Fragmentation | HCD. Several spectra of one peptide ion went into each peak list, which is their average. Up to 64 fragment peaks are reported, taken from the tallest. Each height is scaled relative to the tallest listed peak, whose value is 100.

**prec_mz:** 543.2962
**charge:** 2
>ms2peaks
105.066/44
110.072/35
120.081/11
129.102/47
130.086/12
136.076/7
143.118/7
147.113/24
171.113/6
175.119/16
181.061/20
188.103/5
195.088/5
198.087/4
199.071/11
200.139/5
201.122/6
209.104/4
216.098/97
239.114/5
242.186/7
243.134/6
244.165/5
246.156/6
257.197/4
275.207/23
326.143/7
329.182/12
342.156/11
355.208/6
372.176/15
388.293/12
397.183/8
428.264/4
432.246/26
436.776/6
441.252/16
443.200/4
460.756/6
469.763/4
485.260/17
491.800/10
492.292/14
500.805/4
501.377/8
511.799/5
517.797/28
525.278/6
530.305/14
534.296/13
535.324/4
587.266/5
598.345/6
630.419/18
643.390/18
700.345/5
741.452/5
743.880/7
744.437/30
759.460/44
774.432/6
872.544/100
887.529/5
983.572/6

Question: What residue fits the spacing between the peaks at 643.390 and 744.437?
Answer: It works out to 101.047, which fits threonine (T) (residue mass 101.048).

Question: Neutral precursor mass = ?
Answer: The calculation (m/z − 1.00728) × 2 returns 1084.578 Da.

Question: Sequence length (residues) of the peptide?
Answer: Length: 10 residues.

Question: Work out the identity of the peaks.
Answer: y1 +R (175.12) | y5 (530.31) | y6 +L (643.39) | y7 +T (744.44) | y8^2 +H (441.25) | y9^2 +G (469.76) | b3 +FGH (342.16) | b4 +T (443.20) | y8-18^2 (432.25) | y9-18^2 (460.76) | p-18^2 (534.30) | H immonium (110.07) | F immonium (120.08)

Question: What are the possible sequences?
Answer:
* FGHTLGNALR, probability 0.99

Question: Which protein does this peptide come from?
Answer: DNA-directed RNA polymerase subunit alpha (rpoA, P0A7Z4), residues 35 to 44.